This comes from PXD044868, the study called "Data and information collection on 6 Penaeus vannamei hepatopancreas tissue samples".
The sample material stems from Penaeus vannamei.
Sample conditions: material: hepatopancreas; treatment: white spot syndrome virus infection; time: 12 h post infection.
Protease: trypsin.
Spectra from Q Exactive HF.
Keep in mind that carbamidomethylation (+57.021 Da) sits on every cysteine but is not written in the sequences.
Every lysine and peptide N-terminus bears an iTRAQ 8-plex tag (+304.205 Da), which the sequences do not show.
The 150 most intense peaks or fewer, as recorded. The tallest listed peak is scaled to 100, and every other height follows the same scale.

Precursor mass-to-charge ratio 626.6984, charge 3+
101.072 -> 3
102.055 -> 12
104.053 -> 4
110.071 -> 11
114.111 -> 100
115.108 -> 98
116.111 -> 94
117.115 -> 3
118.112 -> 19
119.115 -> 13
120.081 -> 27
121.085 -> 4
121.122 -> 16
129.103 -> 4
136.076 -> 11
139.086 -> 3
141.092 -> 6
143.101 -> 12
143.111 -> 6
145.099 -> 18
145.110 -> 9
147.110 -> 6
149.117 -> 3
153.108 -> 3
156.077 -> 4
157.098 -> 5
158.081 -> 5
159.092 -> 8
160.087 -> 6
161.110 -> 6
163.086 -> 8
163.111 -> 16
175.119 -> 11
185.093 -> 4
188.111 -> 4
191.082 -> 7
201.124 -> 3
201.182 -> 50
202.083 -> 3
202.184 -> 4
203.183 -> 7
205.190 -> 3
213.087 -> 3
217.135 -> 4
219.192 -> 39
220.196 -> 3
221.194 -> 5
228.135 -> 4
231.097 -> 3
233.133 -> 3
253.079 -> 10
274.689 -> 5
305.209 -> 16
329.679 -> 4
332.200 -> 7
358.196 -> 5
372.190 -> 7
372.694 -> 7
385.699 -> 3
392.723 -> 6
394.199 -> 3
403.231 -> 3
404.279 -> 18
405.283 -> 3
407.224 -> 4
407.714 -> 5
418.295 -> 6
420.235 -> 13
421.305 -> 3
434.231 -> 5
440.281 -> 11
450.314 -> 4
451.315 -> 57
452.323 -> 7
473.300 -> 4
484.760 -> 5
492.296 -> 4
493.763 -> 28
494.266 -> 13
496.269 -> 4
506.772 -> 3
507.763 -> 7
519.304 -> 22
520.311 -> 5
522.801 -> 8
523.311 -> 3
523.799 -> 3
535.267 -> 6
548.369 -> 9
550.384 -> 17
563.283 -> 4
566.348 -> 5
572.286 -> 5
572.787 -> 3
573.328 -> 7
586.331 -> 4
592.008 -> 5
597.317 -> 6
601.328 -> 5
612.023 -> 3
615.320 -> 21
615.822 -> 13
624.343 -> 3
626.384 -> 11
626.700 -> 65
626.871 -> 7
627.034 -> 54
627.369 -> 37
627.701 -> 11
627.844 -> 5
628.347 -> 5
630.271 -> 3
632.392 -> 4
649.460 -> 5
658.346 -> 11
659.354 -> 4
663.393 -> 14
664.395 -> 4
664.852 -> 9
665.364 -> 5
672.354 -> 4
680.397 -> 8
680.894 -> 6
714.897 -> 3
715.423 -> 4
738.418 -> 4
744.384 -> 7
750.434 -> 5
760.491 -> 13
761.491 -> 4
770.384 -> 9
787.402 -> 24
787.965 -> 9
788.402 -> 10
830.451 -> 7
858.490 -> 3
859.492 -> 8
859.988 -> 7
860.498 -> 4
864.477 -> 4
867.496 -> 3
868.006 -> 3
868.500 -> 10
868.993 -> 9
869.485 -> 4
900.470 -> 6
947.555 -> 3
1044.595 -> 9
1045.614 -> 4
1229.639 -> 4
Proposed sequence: VDLTTPFEVVK + a sodium ion in place of a proton (+21.982 Da) (site open) [90%]
Neutral mass: 1877.073 Da
Ion assignments: 114.111 = tag reporter, 115.108 = tag reporter, 116.111 = tag reporter, 117.115 = tag reporter, 118.112 = tag reporter, 119.115 = tag reporter, 121.122 = tag reporter, 305.209 = whole tag, 404.279 = b1, 405.283 = b1 isotope, 451.315 = y1, 452.323 = y1 isotope, 519.304 = b2, 520.311 = b2 isotope, 522.801 = y6^2, 550.384 = y2, 573.328 = y7^2, 626.700 = parent^3, 627.034 = parent^3 isotope, 627.369 = parent^3 2nd isotope, 627.701 = parent^3 3rd isotope, 632.392 = b3, 649.460 = y3, 680.397 = y9^2, 680.894 = y9^2 isotope, 715.423 = b4-18, 947.555 = y5, 1044.595 = y6, 1229.639 = b8